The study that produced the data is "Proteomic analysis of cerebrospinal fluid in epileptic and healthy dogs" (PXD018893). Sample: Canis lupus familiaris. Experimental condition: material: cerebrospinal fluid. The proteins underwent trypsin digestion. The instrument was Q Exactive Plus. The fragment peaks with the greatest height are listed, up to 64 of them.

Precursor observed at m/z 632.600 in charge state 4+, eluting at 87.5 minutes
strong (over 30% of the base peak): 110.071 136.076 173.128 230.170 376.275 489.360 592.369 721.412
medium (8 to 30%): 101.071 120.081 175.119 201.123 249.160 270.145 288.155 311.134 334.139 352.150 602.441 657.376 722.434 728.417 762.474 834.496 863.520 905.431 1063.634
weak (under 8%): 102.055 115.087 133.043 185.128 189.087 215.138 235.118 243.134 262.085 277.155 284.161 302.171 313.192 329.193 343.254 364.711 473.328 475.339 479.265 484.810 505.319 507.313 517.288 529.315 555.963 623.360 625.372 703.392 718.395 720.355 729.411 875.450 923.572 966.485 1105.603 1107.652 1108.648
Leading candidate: (+229.16)-RLEQVLHADSGPC(+57.02)LPHLLSR
Match confidence: strong
Chemical formula: C107[13C]4H184N33[15N]O31S
Monoisotopic mass: 2526.3692 Da
Bonds covered: 5 of 19
Ion assignments: imm Q (101.07), imm E (102.06), imm H (110.07), imm C(cam) (133.04), y1 (175.12), intact tag (230.17), y5++ (313.19), b11+++ (479.27), b6++ (484.81), y5 (625.37), b11++ (718.40), y6 (722.43)